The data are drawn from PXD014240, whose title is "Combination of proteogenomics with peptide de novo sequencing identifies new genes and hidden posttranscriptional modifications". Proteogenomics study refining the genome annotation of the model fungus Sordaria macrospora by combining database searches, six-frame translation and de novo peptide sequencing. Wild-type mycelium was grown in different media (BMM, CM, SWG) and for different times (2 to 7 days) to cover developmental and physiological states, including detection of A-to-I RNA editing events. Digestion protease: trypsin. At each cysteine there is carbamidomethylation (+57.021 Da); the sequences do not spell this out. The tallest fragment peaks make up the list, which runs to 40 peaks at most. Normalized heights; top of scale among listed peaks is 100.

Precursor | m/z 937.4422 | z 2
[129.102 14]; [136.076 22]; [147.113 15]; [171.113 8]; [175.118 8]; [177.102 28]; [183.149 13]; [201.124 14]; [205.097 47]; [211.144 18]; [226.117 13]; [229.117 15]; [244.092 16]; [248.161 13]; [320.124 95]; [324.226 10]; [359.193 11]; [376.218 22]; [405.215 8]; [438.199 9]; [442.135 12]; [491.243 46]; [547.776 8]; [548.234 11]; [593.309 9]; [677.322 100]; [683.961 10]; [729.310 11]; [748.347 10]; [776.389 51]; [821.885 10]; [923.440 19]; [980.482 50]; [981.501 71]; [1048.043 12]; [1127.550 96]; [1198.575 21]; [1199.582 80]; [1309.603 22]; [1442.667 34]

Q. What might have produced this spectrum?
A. {"GFDLDQAFGFVWDQTK": "very high"}

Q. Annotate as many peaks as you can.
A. 677.32 y5, 1127.55 y9, 320.12 b3, 776.39 y6, 980.48 y8, 205.10 b2, 491.24 y4, 177.10 a2, 1309.60 y11-17, 376.22 y3, 1198.58 y10, 244.09 internal DQ, 229.12 internal DL, 147.11 y1, 129.10 y1-18, 201.12 internal DL-28, 248.16 y2, 729.31 b7-18, 359.19 y3-17, 548.23 b5

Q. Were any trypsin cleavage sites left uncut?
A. None were missed.